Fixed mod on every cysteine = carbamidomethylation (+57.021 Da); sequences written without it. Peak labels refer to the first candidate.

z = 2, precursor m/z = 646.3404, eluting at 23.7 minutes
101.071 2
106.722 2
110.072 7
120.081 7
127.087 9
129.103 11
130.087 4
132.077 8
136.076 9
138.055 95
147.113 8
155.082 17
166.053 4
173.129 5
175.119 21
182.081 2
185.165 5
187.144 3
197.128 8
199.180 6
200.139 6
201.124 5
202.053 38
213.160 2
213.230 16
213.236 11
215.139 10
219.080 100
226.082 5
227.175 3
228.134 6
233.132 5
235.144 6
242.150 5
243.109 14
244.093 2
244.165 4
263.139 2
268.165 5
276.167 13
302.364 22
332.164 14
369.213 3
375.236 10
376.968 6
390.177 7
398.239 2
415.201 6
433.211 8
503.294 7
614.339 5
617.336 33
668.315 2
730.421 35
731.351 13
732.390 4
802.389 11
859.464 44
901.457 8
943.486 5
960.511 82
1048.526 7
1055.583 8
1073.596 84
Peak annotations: imm Q = 101.071, b2-64 = 155.082, internal-VT-28 = 173.129, y1 = 175.119, internal-LT-28 = 187.144, internal-LT-18 = 197.128, internal-LN-28 = 200.139, internal-VT = 201.124, internal-LT = 215.139, b2 = 219.080, internal-LN = 228.134, internal-NQ = 243.109, b3-64 = 268.165, y2 = 276.167, b3 = 332.164, b4-64 = 369.213, y3 = 375.236, b4-18 = 415.201, b4 = 433.211, y4 = 503.294, prec-64^2 = 614.339, y5 = 617.336, y6 = 730.421, y7 = 859.464, y8-17 = 943.486, y8 = 960.511, y9-18 = 1055.583, y9 = 1073.596
Sequences that fit:
- AM(ox)LTELNQVTR: 99%
Molecular formula: C53H94N16O19S
Monoisotopic mass: 1290.6602 Da
Bond coverage: 9 of 10
Neutral mass: 1290.666 Da
Cleavage: one end was not made by the enzyme
Stretches of unproven order: A1-M2

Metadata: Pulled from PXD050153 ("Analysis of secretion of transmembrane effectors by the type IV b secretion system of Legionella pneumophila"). Source organism: Legionella pneumophila. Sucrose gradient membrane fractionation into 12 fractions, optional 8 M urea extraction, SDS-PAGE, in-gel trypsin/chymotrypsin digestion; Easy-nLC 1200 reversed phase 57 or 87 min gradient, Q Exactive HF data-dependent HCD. Proteolysis was carried out with trypsin. MS/MS fragmentation: HCD.